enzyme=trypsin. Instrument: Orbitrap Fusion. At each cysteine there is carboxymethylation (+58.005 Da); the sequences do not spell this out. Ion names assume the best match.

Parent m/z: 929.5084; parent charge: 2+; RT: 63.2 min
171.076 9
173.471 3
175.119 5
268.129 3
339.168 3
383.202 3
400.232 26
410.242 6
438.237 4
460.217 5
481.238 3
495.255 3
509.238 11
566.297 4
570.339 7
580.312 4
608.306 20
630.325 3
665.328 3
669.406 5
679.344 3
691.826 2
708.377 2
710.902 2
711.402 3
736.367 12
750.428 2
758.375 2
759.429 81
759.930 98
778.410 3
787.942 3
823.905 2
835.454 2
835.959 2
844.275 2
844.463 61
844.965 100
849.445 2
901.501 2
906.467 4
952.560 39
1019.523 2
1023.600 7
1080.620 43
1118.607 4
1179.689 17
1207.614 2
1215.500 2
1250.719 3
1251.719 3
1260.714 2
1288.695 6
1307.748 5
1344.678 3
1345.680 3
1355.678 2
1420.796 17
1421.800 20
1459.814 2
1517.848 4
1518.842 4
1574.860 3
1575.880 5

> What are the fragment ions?
175.119 → y1
400.232 → y3
570.339 → y5
669.406 → y6
952.560 → y9
1023.600 → y10
1080.620 → y11
1179.689 → y12
1250.719 → y13
1307.748 → y14
1420.796 → y15
710.902 → y15(2+)
1517.848 → y16
759.429 → y16(2+)
1574.860 → y17
787.942 → y17(2+)
844.463 → y18(2+)
438.237 → b5
608.306 → b7
679.344 → b8
778.410 → b9
906.467 → b11
1019.523 → b12
1288.695 → b15
383.202 → y3-NH3
410.242 → a5
580.312 → a7
171.076 → int(P(+15.99)G)
268.129 → int(P(+15.99)GP)
339.168 → int(PP(+15.99)GA)
495.255 → int(PP(+15.99)GAVG)
509.238 → int(P(+15.99)GPP(+15.99)GA)
711.402 → y15(2+) isotope
759.930 → y16(2+) isotope
844.965 → y18(2+) isotope
1251.719 → y13 isotope
1421.800 → y15 isotope
1518.842 → y16 isotope

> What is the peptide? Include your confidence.
GLP(+15.99)GPP(+15.99)GAVGAP(+15.99)GIVGIPQR
Confidence: fairly high
Runners-up: none found

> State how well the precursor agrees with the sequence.
Referenced to the computed m/z of 929.5127, the error is -4.6 ppm.